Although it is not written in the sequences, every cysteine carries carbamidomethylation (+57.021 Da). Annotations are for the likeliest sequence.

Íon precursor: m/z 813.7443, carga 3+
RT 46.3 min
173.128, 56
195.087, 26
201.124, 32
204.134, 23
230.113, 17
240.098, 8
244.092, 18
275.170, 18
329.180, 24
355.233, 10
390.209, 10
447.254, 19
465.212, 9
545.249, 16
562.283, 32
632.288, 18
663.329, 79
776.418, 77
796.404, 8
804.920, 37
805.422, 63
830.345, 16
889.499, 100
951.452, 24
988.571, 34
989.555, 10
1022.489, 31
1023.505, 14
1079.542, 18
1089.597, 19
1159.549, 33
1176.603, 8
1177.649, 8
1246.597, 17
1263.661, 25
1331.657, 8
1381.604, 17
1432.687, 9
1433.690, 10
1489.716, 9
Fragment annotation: 204.134 y2, 275.170 y3, 447.254 y5, 562.283 y6, 663.329 y7, 776.418 y8, 889.499 y9, 988.571 y10, 1089.597 y11, 1263.661 y13, 201.124 b2, 329.180 b3, 545.249 b5, 173.128 a2, 230.113 internal-TQ, 244.092 internal-QD
Candidates: {"TVQDTTETATQSSTVILTDTAAGK": "99%"}
Elemental formula: C100H171N27O43
Cleavages seen: 13 of 23
Observed mass: 2438.211 Da

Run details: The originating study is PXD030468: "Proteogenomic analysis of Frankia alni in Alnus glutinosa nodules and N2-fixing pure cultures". Sample source (organism): Frankia alni. Conditions of this sample: strain: ACN14a. Cleaved with trypsin. The peptides were measured on Q Exactive HF.